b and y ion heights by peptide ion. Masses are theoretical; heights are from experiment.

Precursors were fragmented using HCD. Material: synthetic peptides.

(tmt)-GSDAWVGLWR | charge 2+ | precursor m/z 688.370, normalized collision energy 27
175.119;410 (y1)
287.192;70 (b1)
361.198;50 (y2)
374.224;40 (b2)
474.282;20 (y3)
489.251;999 (b3)
531.304;70 (y4)
560.288;90 (b4)
630.372;50 (y5)
746.367;140 (b5)
816.452;30 (y6)
845.435;130 (b6)
887.489;529 (y7)
902.457;150 (b7)
1002.516;30 (y8)
1015.541;190 (b8)
1089.548;20 (y9)
1201.620;90 (b9)

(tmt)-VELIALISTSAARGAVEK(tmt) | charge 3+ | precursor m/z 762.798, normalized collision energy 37
329.239;888 (b1)
376.276;666 (y1)
458.281;999 (b2)
505.318;333 (y2)
571.365;888 (b3)
604.387;222 (y3)
653.370;222 (y11^2+)
675.424;111 (y4)
684.449;555 (b4)
709.912;333 (y12^2+)
732.445;666 (y5)
755.486;999 (b5)
766.454;444 (y13^2+)
777.974;222 (b13^2+)
801.972;888 (y14^2+)
858.514;555 (y15^2+)
868.570;777 (b6)
915.057;444 (y16^2+)
956.059;222 (b17^2+)
979.578;888 (y17^2+)
981.655;222 (b7)
1305.732;111 (y11)

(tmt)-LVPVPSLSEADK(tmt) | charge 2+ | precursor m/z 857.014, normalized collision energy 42
343.254;999 (b1)
376.276;380 (y1)
442.323;450 (b2)
491.303;60 (y2)
539.375;30 (b3)
562.340;80 (y3)
638.444;40 (b4)
691.382;30 (y4)
778.414;50 (y5)
891.498;20 (y6)
978.531;20 (y7)
1075.583;110 (y8)
1271.704;40 (y10)